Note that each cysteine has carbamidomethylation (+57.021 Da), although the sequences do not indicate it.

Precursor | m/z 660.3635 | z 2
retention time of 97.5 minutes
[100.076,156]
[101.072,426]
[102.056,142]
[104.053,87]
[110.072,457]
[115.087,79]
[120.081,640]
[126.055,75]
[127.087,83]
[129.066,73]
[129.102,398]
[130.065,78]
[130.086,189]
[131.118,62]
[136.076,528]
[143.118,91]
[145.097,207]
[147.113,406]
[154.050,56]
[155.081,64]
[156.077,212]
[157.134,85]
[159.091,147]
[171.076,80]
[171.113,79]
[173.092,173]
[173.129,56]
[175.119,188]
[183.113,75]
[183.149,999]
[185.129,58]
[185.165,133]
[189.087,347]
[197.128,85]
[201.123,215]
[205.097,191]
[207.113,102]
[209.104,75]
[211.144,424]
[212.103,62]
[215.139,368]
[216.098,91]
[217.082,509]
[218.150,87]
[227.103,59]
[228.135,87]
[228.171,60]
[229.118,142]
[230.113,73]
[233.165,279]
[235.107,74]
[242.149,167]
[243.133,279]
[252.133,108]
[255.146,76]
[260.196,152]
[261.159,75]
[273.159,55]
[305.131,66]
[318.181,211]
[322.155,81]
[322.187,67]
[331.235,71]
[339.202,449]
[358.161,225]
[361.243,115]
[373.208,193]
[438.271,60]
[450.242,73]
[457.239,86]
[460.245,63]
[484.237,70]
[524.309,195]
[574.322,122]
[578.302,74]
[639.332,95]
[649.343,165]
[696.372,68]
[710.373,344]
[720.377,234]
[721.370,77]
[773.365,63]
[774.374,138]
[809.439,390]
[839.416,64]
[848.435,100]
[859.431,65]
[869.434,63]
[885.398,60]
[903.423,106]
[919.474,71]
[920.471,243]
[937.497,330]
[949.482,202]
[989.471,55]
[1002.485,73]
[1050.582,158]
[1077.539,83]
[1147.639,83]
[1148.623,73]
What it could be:
- ATPLQVADYTLK 99%
Mods: none
Molecular formula: C60H98N14O19
Calculated monoisotopic mass: 1318.7133 Da
Mass error: -0.6 ppm
Explained intensity: 33%
Bond coverage: 10 of 11
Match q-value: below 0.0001
Neutral mass: 1318.712 Da
Fragment assignments: 101.072 = immonium Q, 129.102 = y1-H2O, 130.086 = y1-NH3, 136.076 = immonium Y, 145.097 = a2, 147.113 = y1, 155.081 = b2-H2O, 173.092 = b2, 242.149 = a3, 252.133 = b3-H2O, 260.196 = y2, 339.202 = internal PLQ, 361.243 = y3, 438.271 = internal PLQV, 460.245 = y8-H2O 2+, 524.309 = y4, 574.322 = y10 2+, 639.332 = y5, 710.373 = y6, 809.439 = y7, 920.471 = y8-NH3, 937.497 = y8, 1050.582 = y9, 1147.639 = y10

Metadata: The biological source of the sample is Glycine max. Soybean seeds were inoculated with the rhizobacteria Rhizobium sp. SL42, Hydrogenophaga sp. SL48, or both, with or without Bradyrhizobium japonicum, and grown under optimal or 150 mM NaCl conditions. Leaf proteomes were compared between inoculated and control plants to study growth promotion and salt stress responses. The sample: material: leaf; setting: growth chamber, vermiculite; time: 28 days after planting. Digestion: trypsin. Recorded on Q Exactive HF.